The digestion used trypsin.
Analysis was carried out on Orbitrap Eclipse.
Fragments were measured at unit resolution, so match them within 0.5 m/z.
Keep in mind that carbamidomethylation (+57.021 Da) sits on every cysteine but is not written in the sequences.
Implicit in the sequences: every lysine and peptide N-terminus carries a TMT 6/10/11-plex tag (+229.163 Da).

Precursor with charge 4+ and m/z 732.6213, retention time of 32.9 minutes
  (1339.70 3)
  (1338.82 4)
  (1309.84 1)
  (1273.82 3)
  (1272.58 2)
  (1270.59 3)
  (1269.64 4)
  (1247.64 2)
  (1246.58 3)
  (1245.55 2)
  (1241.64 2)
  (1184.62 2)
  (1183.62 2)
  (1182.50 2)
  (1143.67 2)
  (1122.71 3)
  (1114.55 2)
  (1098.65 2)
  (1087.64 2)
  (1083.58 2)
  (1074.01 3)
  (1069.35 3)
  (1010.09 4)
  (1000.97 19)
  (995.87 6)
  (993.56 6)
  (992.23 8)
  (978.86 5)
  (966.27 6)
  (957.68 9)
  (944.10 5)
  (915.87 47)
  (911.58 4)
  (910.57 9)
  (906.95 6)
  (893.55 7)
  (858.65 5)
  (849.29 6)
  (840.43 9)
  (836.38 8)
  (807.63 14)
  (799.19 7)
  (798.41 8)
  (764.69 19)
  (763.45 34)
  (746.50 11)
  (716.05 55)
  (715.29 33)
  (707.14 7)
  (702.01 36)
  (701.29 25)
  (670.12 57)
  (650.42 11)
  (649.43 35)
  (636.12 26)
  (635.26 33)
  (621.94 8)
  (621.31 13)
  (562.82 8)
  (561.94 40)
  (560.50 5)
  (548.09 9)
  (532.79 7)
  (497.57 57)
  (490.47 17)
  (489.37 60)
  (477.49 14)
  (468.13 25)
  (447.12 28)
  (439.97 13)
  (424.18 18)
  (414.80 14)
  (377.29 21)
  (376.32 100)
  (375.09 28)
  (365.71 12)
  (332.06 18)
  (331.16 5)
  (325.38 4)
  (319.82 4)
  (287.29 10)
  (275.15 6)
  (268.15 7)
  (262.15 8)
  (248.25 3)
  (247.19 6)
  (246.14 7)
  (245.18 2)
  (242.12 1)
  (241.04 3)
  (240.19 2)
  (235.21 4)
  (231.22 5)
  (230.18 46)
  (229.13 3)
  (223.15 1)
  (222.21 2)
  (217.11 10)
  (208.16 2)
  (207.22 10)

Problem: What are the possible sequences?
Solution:
  GPHKDEFCPSTDTSFNCLK	0.99

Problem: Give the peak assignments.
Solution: 287.29 is b1, 376.32 is y1, 377.29 is y1+i, 439.97 is b4^2, 489.37 is y2, 490.47 is y2+i, 497.57 is b5^2, 561.94 is b6^2, 635.26 is b7^2, 649.43 is y3, 650.42 is y3+i, 701.29 is y10^2, 715.29 is b8^2, 746.50 is y4-NH3, 763.45 is y4, 807.63 is b10^2, 893.55 is y5-NH3, 910.57 is y5, 911.58 is y5+i, 915.87 is b12^2, 993.56 is b5, 1000.97 is b14-NH3^2 or b14-H2O^2, 1098.65 is y7, 1122.71 is b6, 1269.64 is b7, 1270.59 is b7+i, 1272.58 is y17^2

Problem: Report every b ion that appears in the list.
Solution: b1, b4, b5, b6, b7, b8, b10 and b12.

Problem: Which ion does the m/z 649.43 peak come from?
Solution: Assignment for m/z 649.43: y3, i.e. the last 3 residues (CLK), charge 1+.

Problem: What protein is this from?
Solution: NPC1-like intracellular cholesterol transporter 1 (Npc1l1, Q6T3U4), residues 974 to 992.

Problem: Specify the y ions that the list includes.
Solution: y1, y2, y3, y4, y5, y7, y10 and y17.